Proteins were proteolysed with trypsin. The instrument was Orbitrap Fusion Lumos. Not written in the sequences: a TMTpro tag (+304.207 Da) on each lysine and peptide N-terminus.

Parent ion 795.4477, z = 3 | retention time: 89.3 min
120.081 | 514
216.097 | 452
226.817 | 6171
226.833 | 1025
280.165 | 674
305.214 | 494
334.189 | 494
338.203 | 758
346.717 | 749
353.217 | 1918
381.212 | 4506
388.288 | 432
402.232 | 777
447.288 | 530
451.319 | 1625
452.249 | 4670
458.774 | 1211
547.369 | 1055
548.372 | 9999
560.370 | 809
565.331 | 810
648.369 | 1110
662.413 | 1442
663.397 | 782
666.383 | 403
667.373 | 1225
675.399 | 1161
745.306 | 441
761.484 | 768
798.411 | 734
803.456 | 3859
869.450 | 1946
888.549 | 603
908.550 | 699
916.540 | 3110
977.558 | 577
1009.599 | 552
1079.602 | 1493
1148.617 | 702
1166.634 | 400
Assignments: 451.32 [y1 +K] | 548.37 [y2 +P] | 663.40 [y3 +D] | 977.56 [y6 +SNL] | 447.29 [b2 +AA] | 560.37 [b3 +L] | 675.40 [b4 +D] | 803.46 [b5 +Q] | 916.54 [b6 +L] | 1079.60 [b7 +Y] | 1166.63 [b8 +S] | 1148.62 [b8-18] | 888.55 [a6] | 216.10 [internal SQ] | 305.21 [tag ion]
Shortlist:
* AALDQLYSQLSNLDPK - 99%
Modified residues: only the fixed ones
Elemental formula: C94[13C]14H176N22[15N]4O33
Bonds covered: 11 of 15
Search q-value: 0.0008
Peptide ends: one end was not made by the enzyme
Order taken from the database: A1-A2, Q9-L10, S11-L13